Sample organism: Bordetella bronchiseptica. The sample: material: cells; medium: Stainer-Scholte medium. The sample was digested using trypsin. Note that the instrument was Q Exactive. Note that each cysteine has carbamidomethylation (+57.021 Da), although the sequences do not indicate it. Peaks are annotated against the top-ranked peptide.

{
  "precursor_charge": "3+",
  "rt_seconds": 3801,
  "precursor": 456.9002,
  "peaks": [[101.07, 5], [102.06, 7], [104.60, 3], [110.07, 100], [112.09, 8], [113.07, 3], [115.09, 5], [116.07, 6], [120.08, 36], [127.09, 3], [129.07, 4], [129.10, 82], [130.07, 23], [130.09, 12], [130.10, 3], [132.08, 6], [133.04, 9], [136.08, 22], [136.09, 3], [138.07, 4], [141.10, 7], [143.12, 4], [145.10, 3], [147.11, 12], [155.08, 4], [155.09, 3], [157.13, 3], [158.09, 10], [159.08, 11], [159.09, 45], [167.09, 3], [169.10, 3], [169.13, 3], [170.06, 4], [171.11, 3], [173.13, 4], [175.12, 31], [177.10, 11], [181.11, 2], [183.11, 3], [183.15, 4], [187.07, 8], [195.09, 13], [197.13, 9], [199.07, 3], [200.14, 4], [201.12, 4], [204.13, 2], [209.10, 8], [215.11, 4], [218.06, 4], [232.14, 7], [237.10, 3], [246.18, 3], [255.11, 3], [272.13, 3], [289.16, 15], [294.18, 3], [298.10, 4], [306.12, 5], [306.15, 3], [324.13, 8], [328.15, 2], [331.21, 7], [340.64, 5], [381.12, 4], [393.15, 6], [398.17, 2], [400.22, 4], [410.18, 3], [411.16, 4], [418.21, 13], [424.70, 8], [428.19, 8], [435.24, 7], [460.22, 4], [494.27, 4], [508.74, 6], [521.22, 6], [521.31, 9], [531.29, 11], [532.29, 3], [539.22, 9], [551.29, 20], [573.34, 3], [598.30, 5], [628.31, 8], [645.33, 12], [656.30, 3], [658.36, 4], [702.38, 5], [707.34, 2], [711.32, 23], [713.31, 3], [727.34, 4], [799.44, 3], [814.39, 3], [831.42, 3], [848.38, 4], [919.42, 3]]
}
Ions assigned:
  175.12 y1 +R
  232.14 y2 +G
  331.21 y3 +V
  494.27 y4 +Y
  551.29 y5 +G
  711.32 y6 +C
  848.38 y7 +H
  424.70 y7(2+)
  919.42 y8 +A
  460.22 y8(2+)
  508.74 y9(2+) +P
  521.31 b5
  658.36 b6 +H
  158.09 y1-17
  215.11 y2-17
  197.13 a2
  306.15 int PAH
  381.12 int CGY
  101.07 Q immonium
  110.07 H immonium
  112.09 R-17 immonium
  133.04 C(cam) immonium
  136.08 Y immonium
Peptide call: (-17.03)-QLKPAHCGYVGR 0.99
Formula: C60H93N19O16S | Theoretical neutral mass: 1367.6768 Da | Intensity explained: 35% | Backbone bonds with an ion: 9 of 11 | From protein: asparagine synthase (glutamine-hydrolyzing) (asnB_3, A0ABR4RGB7) | Taxon: Bordetella bronchiseptica | Precursor neutral mass: 1367.679 Da
Apparently also in the isolation window: HGESQWNLENR [z=3] - b2 195.09, y2 289.16, b3 324.13, b4 411.16, y3 418.21, y4 531.29, b5 539.22, y5 645.33, y6 831.42